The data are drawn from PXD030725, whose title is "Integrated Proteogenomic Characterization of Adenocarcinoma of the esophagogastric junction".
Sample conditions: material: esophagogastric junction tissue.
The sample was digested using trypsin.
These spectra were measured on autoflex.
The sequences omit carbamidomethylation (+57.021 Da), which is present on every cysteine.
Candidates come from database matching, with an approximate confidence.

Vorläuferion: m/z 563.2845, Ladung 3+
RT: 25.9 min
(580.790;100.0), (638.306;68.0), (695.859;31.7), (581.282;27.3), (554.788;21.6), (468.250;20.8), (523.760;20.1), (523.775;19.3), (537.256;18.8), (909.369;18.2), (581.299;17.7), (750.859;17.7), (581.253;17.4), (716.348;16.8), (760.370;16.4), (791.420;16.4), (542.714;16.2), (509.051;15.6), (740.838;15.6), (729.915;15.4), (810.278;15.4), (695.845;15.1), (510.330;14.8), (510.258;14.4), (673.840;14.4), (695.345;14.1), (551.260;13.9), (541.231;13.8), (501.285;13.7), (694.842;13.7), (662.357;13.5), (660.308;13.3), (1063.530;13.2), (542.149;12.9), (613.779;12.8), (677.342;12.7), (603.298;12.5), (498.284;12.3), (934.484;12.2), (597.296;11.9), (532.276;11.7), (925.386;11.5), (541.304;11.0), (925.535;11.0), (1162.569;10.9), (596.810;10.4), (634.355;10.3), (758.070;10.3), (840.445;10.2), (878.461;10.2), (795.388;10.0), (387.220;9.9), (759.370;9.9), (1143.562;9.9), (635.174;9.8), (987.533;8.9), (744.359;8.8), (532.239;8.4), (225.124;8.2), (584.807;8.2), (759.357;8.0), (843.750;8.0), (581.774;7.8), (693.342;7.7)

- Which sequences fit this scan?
  #1 GLELDPEGSLHHQQK (99%)

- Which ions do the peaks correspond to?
  y5 677.34; y8 +GSL 934.48; y9 +E 1063.53; y9²⁺ 532.28; y10²⁺ +P 580.79; y11²⁺ +D 638.31; y12²⁺ +L 694.84; y13²⁺ +E 759.37; y5-NH3 660.31; y9-NH3²⁺ 523.76; y10-NH3 1143.56; y13-NH3²⁺ 750.86; b5-H2O 510.26; y12²⁺+i 695.35; y12²⁺+2i 695.85

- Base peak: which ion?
  For m/z 580.790, the assignment is y10²⁺: the last 10 residues (PEGSLHHQQK), charge 2+.

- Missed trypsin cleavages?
  None.

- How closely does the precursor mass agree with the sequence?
  A theoretical m/z of 563.2848 puts the error at -0.5 ppm.

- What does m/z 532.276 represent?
  mz=532.276; ion=y9²⁺; description=the last 9 residues (EGSLHHQQK), charge 2+